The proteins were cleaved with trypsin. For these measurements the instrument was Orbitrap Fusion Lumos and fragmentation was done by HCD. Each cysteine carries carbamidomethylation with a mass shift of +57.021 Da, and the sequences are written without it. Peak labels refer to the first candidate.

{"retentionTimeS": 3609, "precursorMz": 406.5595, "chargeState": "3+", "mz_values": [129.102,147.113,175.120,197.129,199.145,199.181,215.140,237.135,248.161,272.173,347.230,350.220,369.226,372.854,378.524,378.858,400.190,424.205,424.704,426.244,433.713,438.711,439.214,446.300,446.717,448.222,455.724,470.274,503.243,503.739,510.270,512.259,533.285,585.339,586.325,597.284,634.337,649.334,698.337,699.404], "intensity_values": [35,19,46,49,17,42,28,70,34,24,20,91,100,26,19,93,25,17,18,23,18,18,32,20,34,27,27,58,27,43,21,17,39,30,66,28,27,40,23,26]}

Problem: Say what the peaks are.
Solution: 175.120: y1; 272.173: y2; 369.226: y3; 470.274: y4; 237.135: b2; 350.220: b3; 649.334: b6

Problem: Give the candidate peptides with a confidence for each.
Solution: VHIPSDVTPPR, 0.99

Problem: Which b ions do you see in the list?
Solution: b2, b3 and b6.

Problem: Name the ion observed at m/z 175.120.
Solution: The ion y1 gives the peak at m/z 175.120; it corresponds to the last residue (R), charge 1+.

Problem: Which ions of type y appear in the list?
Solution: y1, y2, y3 and y4.

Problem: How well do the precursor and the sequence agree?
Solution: Compared with the calculated m/z (406.5594), the error amounts to +0.2 ppm.